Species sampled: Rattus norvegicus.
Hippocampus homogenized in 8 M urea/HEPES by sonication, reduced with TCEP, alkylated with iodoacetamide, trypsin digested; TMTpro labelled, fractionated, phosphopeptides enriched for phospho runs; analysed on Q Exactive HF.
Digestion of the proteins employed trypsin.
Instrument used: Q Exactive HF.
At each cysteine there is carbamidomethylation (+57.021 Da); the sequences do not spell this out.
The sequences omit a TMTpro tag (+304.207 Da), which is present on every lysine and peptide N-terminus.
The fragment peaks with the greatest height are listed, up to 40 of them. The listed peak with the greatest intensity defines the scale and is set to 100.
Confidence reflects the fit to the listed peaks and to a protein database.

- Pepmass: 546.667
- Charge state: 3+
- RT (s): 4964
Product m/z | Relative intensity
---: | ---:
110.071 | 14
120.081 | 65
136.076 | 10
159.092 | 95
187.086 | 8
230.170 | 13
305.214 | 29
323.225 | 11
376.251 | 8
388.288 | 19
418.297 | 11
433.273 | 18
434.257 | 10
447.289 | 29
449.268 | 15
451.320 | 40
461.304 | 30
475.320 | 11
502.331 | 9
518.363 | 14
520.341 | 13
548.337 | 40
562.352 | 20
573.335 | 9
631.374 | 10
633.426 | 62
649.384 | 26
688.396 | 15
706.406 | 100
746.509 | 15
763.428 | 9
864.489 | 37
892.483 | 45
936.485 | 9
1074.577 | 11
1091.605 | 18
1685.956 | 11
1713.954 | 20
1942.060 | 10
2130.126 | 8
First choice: GSLSGWILS(-18.01)K
Certainty: probable, 90%
Modified residues: dehydration on S9
Calculated monoisotopic mass: 1636.9798 Da
Matched intensity: 56%
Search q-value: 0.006
Protein match: Calnexin (Canx, P35565)
Location: 79-88
Species: Rattus norvegicus
Order taken from the database: G1-S2
Peak identities:
159.09 → imm(W)
305.21 → intact tag
449.27 → b2
451.32 → y1
502.33 → y2-H2O
520.34 → y2
562.35 → b3
631.37 → b4-H2O
633.43 → y3
649.38 → b4
688.40 → b5-H2O
706.41 → b5
746.51 → y4
864.49 → a6
892.48 → b6